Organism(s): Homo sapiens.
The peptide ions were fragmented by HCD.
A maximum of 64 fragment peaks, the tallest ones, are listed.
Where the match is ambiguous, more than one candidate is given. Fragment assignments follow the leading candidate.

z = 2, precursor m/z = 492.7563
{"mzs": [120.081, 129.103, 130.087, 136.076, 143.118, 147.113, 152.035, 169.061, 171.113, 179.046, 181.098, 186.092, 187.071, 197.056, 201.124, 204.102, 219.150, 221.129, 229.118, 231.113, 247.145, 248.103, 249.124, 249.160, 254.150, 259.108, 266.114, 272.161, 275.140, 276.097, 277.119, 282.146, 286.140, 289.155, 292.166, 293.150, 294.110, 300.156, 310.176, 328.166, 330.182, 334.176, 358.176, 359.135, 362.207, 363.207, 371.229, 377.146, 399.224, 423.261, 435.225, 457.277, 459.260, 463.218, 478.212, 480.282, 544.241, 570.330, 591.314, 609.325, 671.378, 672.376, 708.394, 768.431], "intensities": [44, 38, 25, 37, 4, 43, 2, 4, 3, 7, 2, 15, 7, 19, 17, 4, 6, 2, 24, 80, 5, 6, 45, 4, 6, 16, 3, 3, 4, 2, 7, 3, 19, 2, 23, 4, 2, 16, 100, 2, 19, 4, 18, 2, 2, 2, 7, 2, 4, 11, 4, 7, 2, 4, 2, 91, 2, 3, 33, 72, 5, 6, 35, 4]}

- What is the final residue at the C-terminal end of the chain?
  Residue: lysine (K).

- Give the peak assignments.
  imm(F) at 120.08, y1-H2O at 129.10, y1-NH3 at 130.09, imm(Y) at 136.08, int GI-CO at 143.12, y1 at 147.11, int EG-H2O at 169.06, int GI at 171.11, int EG at 187.07, int VE-CO at 201.12, int FV-CO at 219.15, int VE at 229.12, int FV at 247.15, a2 at 249.12, b2-H2O at 259.11, b2 at 277.12, int EGI-H2O at 282.15, int VEG at 286.14, y2-H2O at 292.17, y2-NH3 at 293.15, int EGI at 300.16, y2 at 310.18, int GIY at 334.18, b3-H2O at 358.18, int VEGI at 399.22, y3 at 423.26, int EGIY at 463.22, y4 at 480.28, b5-H2O at 544.24, y5-H2O at 591.31, y5 at 609.33, y6 at 708.39

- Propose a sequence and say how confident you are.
  EFVEGIYK
Chance of being right: 99%
Other possibilities: none in contention

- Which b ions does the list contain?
  b2.

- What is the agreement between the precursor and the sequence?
  Error in ppm: +1.7 (calculated m/z 492.7555).

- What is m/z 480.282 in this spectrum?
  m/z 480.282 is y4: the last 4 residues (GIYK), charge 1+.

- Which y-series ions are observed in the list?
  y1, y2, y3, y4, y5 and y6.